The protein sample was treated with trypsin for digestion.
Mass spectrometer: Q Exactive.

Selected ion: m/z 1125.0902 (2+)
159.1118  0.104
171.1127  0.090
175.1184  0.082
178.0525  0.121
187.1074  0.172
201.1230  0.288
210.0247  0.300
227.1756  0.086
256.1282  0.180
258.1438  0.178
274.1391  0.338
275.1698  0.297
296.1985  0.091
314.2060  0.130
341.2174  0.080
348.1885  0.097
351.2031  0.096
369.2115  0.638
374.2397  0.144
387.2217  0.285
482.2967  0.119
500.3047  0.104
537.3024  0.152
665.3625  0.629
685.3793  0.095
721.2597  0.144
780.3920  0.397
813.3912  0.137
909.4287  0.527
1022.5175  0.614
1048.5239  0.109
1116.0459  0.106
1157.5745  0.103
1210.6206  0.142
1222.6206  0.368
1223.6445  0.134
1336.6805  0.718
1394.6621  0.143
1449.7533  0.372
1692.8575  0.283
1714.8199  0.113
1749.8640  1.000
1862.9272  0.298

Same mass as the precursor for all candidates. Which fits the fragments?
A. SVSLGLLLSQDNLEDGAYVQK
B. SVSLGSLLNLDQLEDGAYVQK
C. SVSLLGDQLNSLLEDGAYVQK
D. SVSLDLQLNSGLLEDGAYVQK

C
b and y ions matched in the spectrum: 12 for A, 11 for B, 17 for C and 11 for D.

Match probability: 99%
Fragment annotation: {"y2": 275.1698, "y3": 374.2397, "y4": 537.3024, "y6": 665.3625, "y7": 780.3920, "y8": 909.4287, "y9": 1022.5175, "y11": 1222.6206, "y12": 1336.6805, "y13": 1449.7533, "y15": 1692.8575, "y16": 1749.8640, "y17": 1862.9272, "b2": 187.1074, "b3": 274.1391, "b4": 387.2217, "b5": 500.3047, "y2-NH3": 258.1438, "b3-H2O": 256.1282, "b4-H2O": 369.2115, "b5-H2O": 482.2967, "b12-NH3": 1210.6206, "a2": 159.1118, "int LG": 171.1127, "int SL": 201.1230, "int LL": 227.1756, "int SLL-H2O": 296.1985, "int SLL": 314.2060}